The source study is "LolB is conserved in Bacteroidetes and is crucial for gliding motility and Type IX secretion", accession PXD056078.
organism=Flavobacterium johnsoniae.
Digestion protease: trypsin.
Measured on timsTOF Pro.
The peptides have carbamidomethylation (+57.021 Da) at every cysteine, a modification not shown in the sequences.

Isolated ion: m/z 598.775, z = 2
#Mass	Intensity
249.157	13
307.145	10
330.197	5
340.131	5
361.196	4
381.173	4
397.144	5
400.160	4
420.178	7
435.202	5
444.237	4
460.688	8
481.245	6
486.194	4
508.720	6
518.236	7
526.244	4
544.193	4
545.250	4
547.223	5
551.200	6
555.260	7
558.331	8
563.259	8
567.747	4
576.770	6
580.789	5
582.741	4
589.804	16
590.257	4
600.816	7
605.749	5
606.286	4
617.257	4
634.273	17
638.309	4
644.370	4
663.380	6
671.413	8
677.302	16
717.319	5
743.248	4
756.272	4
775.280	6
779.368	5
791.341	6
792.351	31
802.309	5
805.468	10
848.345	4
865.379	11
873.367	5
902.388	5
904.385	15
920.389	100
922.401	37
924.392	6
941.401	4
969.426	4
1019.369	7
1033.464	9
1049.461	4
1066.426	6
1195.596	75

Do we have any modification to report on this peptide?
No reportable modification.

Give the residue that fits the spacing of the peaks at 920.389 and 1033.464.
Subtraction gives 113.075, which matches the residue mass of leucine or isoleucine (L/I) (113.084).

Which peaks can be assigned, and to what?
y2 = 307.145 | y3 = 435.202 | y4 = 563.259 | y5 = 677.302 | y6 = 791.341 | y7 = 920.389 | y8 = 1033.464 | b5 = 634.273 | y4-H2O = 545.250 | y7-H2O = 902.388 | y8-NH3^2 = 508.720 | b5-NH3 = 617.257 | b7-NH3 = 873.367 | a2 = 249.157 | a5 = 606.286 | p-NH3^2 = 590.257 | internal ENNQ = 486.194

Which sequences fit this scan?
1. YIENNQQCK (very strong, 99%)

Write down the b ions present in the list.
b5.

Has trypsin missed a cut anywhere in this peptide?
No, none.

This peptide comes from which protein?
Xaa-Pro aminopeptidase (BKM63_04625, A0A1J7CPI7), residues 247 to 255 (not unique: other genes encoding it, 1).

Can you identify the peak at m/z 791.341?
m/z 791.341 is identified as y6, representing the last 6 residues (NNQQCK), charge 1+.